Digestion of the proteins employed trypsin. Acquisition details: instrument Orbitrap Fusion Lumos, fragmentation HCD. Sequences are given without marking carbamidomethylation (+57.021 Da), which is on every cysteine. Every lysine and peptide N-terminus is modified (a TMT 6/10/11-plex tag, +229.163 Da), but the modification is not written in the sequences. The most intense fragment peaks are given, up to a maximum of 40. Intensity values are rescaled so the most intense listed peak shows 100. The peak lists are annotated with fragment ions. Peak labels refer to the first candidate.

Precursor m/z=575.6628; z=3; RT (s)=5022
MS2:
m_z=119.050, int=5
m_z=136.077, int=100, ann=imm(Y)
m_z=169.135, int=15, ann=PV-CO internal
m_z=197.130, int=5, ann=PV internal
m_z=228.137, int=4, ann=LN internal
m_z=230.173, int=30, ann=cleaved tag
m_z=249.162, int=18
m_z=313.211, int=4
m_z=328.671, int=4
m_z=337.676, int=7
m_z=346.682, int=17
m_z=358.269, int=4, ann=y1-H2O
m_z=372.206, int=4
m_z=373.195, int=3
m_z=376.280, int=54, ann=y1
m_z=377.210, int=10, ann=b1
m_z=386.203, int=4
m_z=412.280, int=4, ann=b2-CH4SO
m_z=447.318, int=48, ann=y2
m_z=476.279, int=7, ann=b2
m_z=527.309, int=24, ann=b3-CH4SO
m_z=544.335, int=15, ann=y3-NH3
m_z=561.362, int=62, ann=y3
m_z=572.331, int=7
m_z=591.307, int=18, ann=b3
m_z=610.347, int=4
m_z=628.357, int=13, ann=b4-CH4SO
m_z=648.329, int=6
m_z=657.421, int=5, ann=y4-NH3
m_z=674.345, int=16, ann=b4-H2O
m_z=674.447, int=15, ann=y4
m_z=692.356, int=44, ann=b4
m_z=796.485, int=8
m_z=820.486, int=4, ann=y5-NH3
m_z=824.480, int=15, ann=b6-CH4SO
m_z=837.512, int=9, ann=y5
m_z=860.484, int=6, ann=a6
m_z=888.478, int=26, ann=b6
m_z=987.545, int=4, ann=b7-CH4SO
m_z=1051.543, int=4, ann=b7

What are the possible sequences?
M[Oxidation]VDTPVYLNAK - 99%

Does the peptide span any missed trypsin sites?
Zero missed sites.

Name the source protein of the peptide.
Citryl-CoA lyase (Dhaf_3086, B8G048), residues 269 to 279.